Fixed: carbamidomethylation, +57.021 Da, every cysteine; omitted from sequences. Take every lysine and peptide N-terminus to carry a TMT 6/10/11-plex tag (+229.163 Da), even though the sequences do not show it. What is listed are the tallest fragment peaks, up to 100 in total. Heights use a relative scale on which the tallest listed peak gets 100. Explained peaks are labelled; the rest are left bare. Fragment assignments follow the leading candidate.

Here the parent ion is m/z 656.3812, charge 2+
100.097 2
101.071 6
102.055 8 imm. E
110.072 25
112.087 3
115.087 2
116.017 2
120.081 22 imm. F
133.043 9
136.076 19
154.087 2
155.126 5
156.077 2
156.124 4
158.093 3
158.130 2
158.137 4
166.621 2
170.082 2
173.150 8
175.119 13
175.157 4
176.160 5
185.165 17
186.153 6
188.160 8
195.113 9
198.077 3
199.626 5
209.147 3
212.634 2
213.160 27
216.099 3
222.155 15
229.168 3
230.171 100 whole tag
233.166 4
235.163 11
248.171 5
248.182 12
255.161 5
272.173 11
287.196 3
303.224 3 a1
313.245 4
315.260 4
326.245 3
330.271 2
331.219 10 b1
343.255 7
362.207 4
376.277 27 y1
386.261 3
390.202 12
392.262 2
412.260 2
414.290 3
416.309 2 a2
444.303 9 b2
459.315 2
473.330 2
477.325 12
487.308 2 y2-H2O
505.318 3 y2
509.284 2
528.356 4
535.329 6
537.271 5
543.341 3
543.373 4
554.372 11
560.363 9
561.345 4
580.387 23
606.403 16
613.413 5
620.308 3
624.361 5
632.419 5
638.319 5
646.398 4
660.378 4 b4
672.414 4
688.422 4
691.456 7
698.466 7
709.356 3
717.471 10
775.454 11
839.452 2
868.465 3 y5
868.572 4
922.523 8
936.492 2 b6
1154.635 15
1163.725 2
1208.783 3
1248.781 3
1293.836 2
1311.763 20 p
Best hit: TISEFEK
Confidence in the match: 90%
Could also be: none in contention
Chemical formula: C54[13C]8H100N10[15N]2O18; Precursor mass error: -0.7 ppm; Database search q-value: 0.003; Protein match: Unconventional myosin-Vc (MYO5C, Q9NQX4); Location: 1070-1076; Species: Homo sapiens; Precursor neutral mass: 1310.748 Da

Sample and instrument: Sample source (organism): Homo sapiens. Conditions of this sample: strain: iPSC line with NKX2-1 GFP and SFTPC tdTomato reporters; material: iPSC-derived alveolar epithelial type 2 cells; genotype: doxycycline-inducible KRAS G12D in AAVS1; extract: whole proteome; tmt mix: doxycycline vs vehicle. Proteins were proteolysed with trypsin. Instrument: Q Exactive HF-X. Peaks come from MaxQuant's processed lists, in which most multiply charged fragments are given as 1+.